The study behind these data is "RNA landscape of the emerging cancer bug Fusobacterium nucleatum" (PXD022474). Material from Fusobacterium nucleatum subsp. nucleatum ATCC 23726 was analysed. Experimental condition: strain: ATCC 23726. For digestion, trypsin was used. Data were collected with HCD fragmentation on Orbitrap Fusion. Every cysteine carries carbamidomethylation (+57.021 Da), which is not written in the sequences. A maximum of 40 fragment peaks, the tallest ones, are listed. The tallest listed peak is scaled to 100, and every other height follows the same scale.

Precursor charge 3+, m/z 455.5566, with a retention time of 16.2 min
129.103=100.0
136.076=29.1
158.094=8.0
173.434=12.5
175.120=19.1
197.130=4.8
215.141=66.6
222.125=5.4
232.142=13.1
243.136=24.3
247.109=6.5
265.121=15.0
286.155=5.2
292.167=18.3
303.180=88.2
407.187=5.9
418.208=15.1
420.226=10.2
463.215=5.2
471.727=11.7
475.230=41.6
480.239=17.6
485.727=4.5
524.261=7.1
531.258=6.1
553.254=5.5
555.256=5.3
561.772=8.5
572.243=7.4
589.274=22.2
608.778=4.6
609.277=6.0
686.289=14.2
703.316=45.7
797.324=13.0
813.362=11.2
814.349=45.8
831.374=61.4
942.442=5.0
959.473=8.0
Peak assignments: 175.12 (y_1), 232.14 (y_2), 303.18 (y_3), 418.21 (y_4), 475.23 (y_5), 589.27 (y_6), 703.32 (y_7), 831.37 (y_8), 959.47 (y_9), 480.24 (y_9^2), 561.77 (y_10^2), 243.14 (b_2), 158.09 (y_1-NH3), 286.16 (y_3-NH3), 572.24 (y_6-NH3), 686.29 (y_7-NH3), 813.36 (y_8-H2O), 814.35 (y_8-NH3), 407.19 (y_8-H2O^2), 942.44 (y_9-NH3), 471.73 (y_9-NH3^2), 553.25 (y_10-NH3^2), 215.14 (a_2), 292.17 (int. YK), 420.23 (int. YKQ), 136.08 (imm. Y)
Putative peptide: LEYKQNNGDAGR
Confidence in the match: 99%
Elemental formula: C56H89N19O21; Precursor mass error: -0.1 ppm; Intensity explained: 76%; Protein match: Major outer membrane protein (HMPREF0397_1003, D5RCR8); Location: 153-164; Neutral mass: 1363.648 Da